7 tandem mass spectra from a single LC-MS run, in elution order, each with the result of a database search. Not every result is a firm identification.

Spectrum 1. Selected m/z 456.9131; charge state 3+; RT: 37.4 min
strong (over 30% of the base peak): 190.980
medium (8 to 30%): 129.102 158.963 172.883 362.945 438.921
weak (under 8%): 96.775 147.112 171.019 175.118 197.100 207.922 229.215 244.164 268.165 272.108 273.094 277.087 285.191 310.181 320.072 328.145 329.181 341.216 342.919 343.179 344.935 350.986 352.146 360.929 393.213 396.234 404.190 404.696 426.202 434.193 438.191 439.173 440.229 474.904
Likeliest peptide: no confident match

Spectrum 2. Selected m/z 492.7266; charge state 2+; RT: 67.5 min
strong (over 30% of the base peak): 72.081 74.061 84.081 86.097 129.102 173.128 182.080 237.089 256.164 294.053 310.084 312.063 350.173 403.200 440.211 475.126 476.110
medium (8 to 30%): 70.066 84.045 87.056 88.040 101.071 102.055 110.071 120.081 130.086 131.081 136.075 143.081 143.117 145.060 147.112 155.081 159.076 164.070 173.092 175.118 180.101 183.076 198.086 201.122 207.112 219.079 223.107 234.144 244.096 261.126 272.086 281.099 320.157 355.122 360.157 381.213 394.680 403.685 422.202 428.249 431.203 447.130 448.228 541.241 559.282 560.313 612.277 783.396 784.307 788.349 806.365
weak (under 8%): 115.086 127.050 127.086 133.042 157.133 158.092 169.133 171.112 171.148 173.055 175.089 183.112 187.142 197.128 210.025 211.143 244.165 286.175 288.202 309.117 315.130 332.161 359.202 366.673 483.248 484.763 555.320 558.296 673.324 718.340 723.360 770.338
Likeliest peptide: unidentified

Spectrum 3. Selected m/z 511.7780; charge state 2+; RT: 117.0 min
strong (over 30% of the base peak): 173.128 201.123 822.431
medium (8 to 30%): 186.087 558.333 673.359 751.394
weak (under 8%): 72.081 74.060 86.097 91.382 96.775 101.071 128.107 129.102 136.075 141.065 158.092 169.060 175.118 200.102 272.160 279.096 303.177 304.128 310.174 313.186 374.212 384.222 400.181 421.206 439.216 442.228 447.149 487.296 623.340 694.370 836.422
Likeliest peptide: TVAGAIAEYK (prob. 90%)
Ion assignments: immonium V (72.081), a1 (74.060), immonium L/I (86.097), y1-H2O (129.102), immonium Y (136.075), a2 (173.128), int AGA (200.102), b2 (201.123), b3 (272.160), y2 (310.174), int AGAI (313.186), y3-H2O (421.206), y3 (439.216), y5 (623.340), y6 (694.370), y7 (751.394), y8 (822.431)

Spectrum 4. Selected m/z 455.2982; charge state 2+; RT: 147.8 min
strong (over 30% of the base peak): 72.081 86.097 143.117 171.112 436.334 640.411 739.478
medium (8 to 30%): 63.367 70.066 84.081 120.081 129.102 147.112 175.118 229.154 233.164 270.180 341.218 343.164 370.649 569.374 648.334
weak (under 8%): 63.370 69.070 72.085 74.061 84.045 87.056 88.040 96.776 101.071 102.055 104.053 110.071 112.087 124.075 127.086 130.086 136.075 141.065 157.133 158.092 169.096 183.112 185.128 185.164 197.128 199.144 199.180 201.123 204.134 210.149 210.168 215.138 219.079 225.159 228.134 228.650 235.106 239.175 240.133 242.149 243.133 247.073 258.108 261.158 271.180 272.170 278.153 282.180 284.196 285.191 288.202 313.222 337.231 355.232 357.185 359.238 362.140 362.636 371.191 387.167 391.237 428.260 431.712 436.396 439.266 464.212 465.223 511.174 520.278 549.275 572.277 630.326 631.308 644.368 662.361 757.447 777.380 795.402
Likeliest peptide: AVVAIPAIR (prob. 95%)
Ion assignments: immonium P (70.066), immonium V (72.081), immonium L/I (86.097), immonium R-NH3 (112.087), a2 (143.117), int AI-CO (157.133), y1-NH3 (158.092), int PA (169.096), b2 (171.112), y1 (175.118), int AI (185.128), int VV (199.144), y4²⁺ (228.650), b3 (270.180), int AIP (282.180), int VAI (284.196), y5²⁺ (285.191), y2 (288.202), a4 (313.222), b4 (341.218), y3 (359.238), y4-NH3 (439.266), y5 (569.374), y6 (640.411), y7 (739.478)

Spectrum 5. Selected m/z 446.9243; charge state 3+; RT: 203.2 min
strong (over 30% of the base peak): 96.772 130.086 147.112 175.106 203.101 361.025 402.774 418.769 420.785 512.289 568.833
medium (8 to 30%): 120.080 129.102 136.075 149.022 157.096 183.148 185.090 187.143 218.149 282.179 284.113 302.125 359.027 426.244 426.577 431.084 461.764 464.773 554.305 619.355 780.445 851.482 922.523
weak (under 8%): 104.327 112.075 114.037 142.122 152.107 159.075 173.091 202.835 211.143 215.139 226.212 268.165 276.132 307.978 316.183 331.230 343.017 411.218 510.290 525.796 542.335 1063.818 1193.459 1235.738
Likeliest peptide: no reliable match

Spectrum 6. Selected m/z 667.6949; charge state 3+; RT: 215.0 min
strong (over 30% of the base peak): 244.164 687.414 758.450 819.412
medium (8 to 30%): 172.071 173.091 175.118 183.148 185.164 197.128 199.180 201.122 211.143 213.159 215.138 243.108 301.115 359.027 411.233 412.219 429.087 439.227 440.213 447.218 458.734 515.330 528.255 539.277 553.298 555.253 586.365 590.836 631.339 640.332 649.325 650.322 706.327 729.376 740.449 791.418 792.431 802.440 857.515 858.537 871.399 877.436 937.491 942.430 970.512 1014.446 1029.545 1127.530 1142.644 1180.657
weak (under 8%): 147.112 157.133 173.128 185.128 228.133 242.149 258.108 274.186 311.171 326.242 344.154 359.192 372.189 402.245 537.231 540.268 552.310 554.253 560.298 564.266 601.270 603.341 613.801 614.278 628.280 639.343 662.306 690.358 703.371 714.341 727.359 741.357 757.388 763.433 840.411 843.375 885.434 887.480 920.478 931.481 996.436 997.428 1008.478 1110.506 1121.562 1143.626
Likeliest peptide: unknown

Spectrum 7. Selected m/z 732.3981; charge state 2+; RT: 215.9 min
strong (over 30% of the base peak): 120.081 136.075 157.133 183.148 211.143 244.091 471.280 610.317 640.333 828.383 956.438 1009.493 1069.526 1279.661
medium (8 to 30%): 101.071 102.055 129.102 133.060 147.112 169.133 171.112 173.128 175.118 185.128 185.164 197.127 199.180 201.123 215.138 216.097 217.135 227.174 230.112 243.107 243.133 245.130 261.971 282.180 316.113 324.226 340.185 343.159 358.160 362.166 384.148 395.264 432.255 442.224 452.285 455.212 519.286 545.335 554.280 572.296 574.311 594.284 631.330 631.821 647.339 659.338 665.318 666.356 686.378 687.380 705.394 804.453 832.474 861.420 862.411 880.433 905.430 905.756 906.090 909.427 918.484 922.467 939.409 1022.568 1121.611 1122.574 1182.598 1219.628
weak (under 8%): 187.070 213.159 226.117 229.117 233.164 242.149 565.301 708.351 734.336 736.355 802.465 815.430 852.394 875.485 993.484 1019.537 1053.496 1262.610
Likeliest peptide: not identified

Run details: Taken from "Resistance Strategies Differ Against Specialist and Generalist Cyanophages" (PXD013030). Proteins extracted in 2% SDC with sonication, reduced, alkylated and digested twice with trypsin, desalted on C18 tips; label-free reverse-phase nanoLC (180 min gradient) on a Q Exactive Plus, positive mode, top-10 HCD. For digestion, trypsin was used. Fragmentation was carried out by HCD.